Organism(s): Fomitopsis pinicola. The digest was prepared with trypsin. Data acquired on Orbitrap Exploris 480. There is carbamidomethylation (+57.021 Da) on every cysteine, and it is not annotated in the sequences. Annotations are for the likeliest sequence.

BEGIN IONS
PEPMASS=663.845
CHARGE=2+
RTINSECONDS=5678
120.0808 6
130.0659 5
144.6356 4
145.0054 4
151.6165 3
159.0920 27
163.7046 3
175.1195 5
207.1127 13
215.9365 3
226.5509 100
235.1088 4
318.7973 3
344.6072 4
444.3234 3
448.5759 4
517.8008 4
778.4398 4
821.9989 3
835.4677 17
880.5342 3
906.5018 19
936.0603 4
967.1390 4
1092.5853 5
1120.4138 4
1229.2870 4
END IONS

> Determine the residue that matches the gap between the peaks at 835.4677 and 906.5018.
The match is alanine (A): gap 71.0341, residue mass 71.0371.

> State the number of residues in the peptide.
A total of 11 residues.

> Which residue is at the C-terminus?
Arginine [R].

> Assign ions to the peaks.
F immonium (120.0808); W immonium (159.0920); y1 (175.1195); a2 (207.1127); b2 (235.1088); y6 (778.4398); y7 (835.4677); y8 (906.5018); y9 (1092.5853)

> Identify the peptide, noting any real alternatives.
* SFWAGYLDVLR	0.99